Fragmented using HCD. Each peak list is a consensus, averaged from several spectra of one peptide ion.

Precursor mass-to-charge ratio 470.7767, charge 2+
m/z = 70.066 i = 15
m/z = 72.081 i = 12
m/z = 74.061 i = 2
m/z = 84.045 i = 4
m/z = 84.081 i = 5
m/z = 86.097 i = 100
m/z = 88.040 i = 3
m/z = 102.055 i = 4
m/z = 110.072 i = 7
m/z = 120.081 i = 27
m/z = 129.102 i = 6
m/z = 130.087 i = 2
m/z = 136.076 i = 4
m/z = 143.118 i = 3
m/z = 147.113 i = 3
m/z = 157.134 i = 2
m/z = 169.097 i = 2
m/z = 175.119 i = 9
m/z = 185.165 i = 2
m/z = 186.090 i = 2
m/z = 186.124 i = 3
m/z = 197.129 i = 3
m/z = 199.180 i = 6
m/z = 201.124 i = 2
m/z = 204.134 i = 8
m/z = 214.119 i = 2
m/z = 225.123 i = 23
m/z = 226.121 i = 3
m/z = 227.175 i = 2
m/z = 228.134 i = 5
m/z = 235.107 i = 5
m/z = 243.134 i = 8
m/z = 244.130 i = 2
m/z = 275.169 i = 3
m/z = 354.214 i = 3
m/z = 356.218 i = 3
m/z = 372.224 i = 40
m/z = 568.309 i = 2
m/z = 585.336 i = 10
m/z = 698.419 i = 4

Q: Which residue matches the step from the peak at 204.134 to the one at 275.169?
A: The spacing comes out at 71.035. That corresponds to alanine (A), residue mass 71.037.

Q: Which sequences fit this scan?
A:
  (+42.01)-SLLNVPAGK (0.99)

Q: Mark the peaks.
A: 70.066 = imm P | 72.081 = imm V | 84.081 = imm K-NH3 | 86.097 = imm L/I | 102.055 = a1 | 129.102 = y1-H2O | 130.087 = y1-NH3 | 147.113 = y1 | 169.097 = internal PA | 186.124 = y2-H2O | 197.129 = internal VP | 199.180 = internal LL-CO | 204.134 = y2 | 214.119 = internal NV | 225.123 = b2-H2O | 226.121 = internal PAG | 227.175 = internal LL | 228.134 = internal LN | 243.134 = b2 | 275.169 = y3 | 354.214 = y4-H2O | 356.218 = b3 | 372.224 = y4 | 568.309 = y6-NH3 | 585.336 = y6 | 698.419 = y7

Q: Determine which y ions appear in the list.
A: y1, y2, y3, y4, y6 and y7.

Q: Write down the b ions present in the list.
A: b2 and b3.